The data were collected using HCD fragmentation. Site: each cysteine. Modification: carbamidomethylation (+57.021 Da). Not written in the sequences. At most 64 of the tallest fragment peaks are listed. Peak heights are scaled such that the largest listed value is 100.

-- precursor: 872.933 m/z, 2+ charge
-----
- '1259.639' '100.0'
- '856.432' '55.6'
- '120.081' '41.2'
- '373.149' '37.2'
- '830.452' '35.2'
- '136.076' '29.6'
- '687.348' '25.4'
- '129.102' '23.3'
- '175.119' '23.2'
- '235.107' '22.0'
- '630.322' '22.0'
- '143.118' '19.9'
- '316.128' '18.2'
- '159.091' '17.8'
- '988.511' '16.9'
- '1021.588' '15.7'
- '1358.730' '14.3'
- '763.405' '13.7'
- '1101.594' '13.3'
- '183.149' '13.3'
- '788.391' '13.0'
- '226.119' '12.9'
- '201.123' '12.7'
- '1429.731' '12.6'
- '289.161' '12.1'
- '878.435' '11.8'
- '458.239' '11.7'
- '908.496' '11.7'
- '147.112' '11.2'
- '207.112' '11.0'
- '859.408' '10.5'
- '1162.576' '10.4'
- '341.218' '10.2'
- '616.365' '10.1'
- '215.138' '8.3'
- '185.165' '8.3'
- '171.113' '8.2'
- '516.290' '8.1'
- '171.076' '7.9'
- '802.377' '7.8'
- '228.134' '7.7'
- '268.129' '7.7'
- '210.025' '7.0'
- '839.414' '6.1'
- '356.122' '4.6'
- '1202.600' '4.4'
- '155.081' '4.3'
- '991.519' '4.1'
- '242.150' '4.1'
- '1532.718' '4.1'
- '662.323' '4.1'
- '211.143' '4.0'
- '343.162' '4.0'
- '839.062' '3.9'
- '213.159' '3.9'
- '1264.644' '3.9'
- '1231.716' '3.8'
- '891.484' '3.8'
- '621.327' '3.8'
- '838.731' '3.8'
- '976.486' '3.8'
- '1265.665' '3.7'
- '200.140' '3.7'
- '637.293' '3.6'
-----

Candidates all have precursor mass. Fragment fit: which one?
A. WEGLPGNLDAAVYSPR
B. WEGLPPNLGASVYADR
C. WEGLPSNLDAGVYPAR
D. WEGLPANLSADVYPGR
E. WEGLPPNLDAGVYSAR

Option A, WEGLPGNLDAAVYSPR.

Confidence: 99%
Interpreted peaks: 175.12 y1 | 621.33 y5 | 763.41 y7 | 878.44 y8 | 991.52 y9 | 1162.58 y11 | 1259.64 y12 | 630.32 y12^2 | 1429.73 y14 | 316.13 b2 | 373.15 b3 | 242.15 int(AAV) | 343.16 int(NLD) | 136.08 imm(Y) | 159.09 imm(W)